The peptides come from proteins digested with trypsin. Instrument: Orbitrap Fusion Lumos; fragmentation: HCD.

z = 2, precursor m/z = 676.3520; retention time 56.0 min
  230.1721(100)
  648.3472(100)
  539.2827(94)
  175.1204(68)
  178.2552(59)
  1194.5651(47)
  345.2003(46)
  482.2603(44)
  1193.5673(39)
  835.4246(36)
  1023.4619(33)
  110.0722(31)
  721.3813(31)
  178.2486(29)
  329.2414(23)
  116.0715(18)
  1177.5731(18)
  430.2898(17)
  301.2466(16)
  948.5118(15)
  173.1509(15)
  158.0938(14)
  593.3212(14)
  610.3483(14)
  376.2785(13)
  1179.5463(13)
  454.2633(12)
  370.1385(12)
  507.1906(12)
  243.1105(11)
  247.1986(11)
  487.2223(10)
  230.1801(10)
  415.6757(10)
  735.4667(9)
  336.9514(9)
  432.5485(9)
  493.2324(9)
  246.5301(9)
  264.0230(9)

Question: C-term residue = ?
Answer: Arginine, i.e. R.

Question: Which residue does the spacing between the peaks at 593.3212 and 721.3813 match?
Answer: Between the peaks lies a gap of 128.0601, matching glutamine (Q), for which the residue mass is 128.0586.

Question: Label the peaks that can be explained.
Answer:
y1 +R: 175.1204
y8: 1023.4619
b1 +(+229.16)-V: 329.2414
b2 +T: 430.2898
b3 +M(+31.99): 593.3212
b4 +Q: 721.3813
b5 +N: 835.4246
b6 +L: 948.5118
b8 +ND: 1177.5731
y1-NH3: 158.0938
a1: 301.2466
int. TM(+31.99)QN: 507.1906
intact tag: 230.1721

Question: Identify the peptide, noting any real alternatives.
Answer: (+229.16)-VTM(+31.99)QNLNDR (probable)